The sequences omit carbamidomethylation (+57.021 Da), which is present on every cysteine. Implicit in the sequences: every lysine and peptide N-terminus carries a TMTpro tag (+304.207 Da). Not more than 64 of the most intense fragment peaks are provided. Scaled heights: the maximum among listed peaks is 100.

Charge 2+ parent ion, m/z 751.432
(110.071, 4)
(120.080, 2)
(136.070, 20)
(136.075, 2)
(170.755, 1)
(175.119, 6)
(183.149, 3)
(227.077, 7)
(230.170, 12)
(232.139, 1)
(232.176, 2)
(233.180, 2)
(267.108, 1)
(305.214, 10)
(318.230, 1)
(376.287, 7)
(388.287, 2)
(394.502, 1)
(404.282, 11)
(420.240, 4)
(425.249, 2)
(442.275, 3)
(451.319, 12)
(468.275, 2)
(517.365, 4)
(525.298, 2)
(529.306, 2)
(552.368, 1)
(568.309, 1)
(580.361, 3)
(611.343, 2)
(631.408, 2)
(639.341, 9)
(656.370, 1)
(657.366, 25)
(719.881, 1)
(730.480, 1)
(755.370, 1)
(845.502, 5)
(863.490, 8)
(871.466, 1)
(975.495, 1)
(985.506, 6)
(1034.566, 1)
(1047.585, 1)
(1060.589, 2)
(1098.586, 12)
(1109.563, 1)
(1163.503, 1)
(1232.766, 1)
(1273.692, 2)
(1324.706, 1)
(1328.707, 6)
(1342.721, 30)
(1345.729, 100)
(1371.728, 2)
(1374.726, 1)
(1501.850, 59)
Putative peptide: VINVDQSPIGR
ID confidence: 0.90
Modifications: only the fixed ones; Formula: C59[13C]7H113N17[15N]2O20; Theoretical neutral mass: 1500.8585 Da; Bond coverage: 9 of 10; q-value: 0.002; Observed mass: 1500.849 Da; Stretches of unproven order: P8-I9
Explained peaks:
y6+: 657.366
y10+: 1098.586
b1+: 404.282
tag ion: 305.214
a1+: 376.287
y9+: 985.506
y1+: 175.119
b5+: 845.502
b2+: 517.365
y4+: 442.275
b3+: 631.408
y5+: 529.306
b7+: 1060.589
y4-NH3+: 425.249
y8+: 871.466
b4+: 730.480
y2+: 232.139
y7-NH3+: 755.370

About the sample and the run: The peptides come from proteins digested with trypsin. Acquired on Orbitrap Exploris 480. Fragment peaks have been charge-reduced to 1+ wherever their charge could be determined.